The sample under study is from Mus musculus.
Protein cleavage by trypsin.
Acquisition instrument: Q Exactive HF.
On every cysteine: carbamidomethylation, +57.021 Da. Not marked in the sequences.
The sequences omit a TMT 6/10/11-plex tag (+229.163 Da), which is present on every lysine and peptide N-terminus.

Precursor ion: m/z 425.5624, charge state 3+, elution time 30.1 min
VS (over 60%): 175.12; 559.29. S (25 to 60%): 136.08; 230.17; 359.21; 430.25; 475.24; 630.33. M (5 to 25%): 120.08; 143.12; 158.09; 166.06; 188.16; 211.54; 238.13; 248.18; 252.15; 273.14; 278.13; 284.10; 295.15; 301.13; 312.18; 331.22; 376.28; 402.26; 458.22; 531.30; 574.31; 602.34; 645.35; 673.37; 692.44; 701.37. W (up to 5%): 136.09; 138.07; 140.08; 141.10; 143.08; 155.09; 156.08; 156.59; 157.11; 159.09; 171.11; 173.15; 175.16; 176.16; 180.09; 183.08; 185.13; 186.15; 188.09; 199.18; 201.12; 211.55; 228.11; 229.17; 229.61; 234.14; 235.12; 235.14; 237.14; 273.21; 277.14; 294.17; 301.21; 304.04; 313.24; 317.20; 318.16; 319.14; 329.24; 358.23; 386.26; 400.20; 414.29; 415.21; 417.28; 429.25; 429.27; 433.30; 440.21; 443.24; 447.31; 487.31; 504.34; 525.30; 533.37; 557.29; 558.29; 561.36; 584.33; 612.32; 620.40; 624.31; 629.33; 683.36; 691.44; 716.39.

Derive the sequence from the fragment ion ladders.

Given a precursor m/z of 425.5624 and a charge of 3+, the neutral mass equals 1273.665 Da.

Starting from water plus a proton (19.018), the y series reads from the C-terminus:
y1 175.12: +156.10 = R
y2 312.18: +137.06 = H
y3 475.24: +163.06 = Y
y4 574.31: +99.07 = V
y5 645.35: +71.04 = A
y6 716.39: +71.04 = A
Final y -> MH+: 558.28 = unidentified residues

From the N-terminus, the b series, with one proton (1.007) as its origin:
b1 359.21: +358.20 = E with the terminal +229.16
b2 430.25: +71.04 = A
b3 559.29: +129.04 = E
b4 630.33: +71.04 = A
b5 701.37: +71.04 = A

The matched peptide reads EAEAAVYHR and has a calculated mass of 1273.662 Da.

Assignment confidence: 99%
Ions assigned: y1 (175.12); y2 (312.18); y2++ (156.59); y3 (475.24); y3++ (238.13); y4 (574.31); y5 (645.35); y6 (716.39); b1 (359.21); b2 (430.25); b3 (559.29); b4 (630.33); b5 (701.37); y1-H2O (157.11); y1-NH3 (158.09); y2-H2O (294.17); y2-NH3 (295.15); y3-NH3 (458.22); y3-NH3++ (229.61); y4-NH3 (557.29); b4-H2O (612.32); b5-H2O (683.36); a1 (331.22); a2 (402.26); a3 (531.30); a4 (602.34); a5 (673.37); int AA (143.08); int AV-CO (143.12); int AV (171.11); int YH-CO (273.14); int YH (301.13); int VYH (400.20); imm Y (136.08); tag ion (230.17)